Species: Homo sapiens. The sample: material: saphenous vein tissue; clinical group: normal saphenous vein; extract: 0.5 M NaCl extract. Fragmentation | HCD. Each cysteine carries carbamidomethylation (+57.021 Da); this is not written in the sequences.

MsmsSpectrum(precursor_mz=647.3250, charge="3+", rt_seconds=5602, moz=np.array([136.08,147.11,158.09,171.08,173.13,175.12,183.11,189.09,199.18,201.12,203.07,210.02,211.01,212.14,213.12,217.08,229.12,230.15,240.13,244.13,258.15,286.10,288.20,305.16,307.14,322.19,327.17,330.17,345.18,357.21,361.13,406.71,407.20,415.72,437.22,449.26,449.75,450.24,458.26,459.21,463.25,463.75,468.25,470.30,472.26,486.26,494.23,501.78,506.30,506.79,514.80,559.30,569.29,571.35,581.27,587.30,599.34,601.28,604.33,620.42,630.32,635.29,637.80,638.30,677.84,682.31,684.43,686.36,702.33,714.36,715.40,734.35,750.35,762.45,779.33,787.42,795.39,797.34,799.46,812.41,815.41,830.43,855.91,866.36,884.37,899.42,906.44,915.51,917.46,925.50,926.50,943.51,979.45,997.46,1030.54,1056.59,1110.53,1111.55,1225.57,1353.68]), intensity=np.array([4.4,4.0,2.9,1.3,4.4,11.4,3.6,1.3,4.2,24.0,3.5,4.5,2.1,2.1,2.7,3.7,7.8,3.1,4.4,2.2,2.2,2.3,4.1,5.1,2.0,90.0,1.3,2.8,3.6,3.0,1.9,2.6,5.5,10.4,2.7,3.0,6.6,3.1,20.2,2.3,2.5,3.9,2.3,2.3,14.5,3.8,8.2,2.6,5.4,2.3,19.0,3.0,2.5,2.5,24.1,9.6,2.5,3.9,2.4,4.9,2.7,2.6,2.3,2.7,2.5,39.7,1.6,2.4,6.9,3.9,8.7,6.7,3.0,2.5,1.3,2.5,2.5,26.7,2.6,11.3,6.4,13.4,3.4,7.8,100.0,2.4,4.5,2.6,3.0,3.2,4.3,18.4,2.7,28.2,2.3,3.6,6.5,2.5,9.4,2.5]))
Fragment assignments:
  175.12 y1+ +R
  322.19 y2+ +F
  437.22 y3+ +D
  494.23 y4+ +G
  581.27 y5+ +S
  682.31 y6+ +T
  797.34 y7+ +D
  884.37 y8+ +S
  997.46 y9+ +I
  1110.53 y10+ +I
  1225.57 y11+ +D
  855.91 y15++
  906.44 y16++ +T
  230.15 b2+ +KT
  345.18 b3+ +D
  458.26 b4+ +L
  587.30 b5+ +E
  715.40 b6+ +K
  830.43 b7+ +D
  415.72 b7++
  943.51 b8+ +I
  472.26 b8++
  1056.59 b9+ +I
  158.09 y1-NH3+
  305.16 y2-NH3+
  779.33 y7-H2O+
  866.36 y8-H2O+
  979.45 y9-H2O+
  212.14 b2-H2O+
  213.12 b2-NH3+
  327.17 b3-H2O+
  569.29 b5-H2O+
  812.41 b7-H2O+
  406.71 b7-H2O++
  407.20 b7-NH3++
  925.50 b8-H2O+
  463.25 b8-H2O++
  463.75 b8-NH3++
  915.51 a8+
  171.08 int(TS-H2O)
  173.13 int(IS-CO)
  183.11 int(IS-H2O)
  189.09 int(TS)
  201.12 int(IS)
  203.07 int(SD)
  217.08 int(TD)
  229.12 int(DL)
  240.13 int(EK-H2O)
  244.13 int(KD)
  258.15 int(EK)
  330.17 int(TDL)
  357.21 int(KDI)
  361.13 int(DTSG)
  459.21 int(TDLE)
  470.30 int(KDII)
Candidate sequences:
* KTDLEKDIISDTSGDFR, confident
Modifications: none | Formula: C82H134N22O32 | Calculated monoisotopic mass: 1938.9535 Da | Mass error: -0.1 ppm | Share of listed intensity explained: 78% | Bond coverage: 16 of 16 | Measured neutral mass: 1938.953 Da | Order not shown by the fragments: none